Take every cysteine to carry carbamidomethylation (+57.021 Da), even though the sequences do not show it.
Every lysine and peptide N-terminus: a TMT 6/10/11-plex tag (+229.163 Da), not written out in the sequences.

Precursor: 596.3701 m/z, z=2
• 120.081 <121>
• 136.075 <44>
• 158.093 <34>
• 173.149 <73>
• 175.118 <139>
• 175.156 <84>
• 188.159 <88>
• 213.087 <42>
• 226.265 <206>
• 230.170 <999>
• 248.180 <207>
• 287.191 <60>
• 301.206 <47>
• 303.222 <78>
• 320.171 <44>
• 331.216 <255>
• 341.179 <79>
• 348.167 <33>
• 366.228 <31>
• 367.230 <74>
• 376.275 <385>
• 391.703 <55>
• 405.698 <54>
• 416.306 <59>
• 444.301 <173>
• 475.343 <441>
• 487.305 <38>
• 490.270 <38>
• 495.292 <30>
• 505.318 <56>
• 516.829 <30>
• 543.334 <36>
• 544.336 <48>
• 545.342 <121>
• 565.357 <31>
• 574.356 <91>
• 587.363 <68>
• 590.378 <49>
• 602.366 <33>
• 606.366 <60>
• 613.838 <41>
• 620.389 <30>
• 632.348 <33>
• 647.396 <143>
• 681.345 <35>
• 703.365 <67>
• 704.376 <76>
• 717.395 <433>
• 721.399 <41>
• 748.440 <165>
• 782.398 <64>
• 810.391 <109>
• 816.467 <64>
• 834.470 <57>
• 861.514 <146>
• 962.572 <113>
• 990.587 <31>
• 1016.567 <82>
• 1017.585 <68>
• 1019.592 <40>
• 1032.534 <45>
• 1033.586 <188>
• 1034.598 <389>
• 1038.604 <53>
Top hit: TLTGDVK (99%)
Formula: C47[13C]8H96N10[15N]2O16
Theoretical neutral mass: 1190.7276 Da
Error: -1.7 ppm
Intensity explained: 51%
Cleavages seen: 6 of 6
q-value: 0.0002
Observed mass: 1190.726 Da
Order not fixed by the main ion series: none
Peak assignments: cleaved tag = 230.170; a1 = 303.222; b1 = 331.216; y1 = 376.275; a2 = 416.306; b2 = 444.301; y2 = 475.343; b3 = 545.342; parent-H2O++ = 587.363; y3 = 590.378; b4 = 602.366; y4 = 647.396; b5 = 717.395; y5 = 748.440; b6 = 816.467; y6 = 861.514

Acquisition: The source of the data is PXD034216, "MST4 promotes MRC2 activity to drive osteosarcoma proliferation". Source species: Homo sapiens. Sample conditions: strain: SaOS-2; material: osteosarcoma cells; tmt mix: MST4 overexpression and empty vector control, three replicates each. Proteolytic enzyme: trypsin. Note that the data were acquired on Orbitrap Fusion with HCD fragmentation.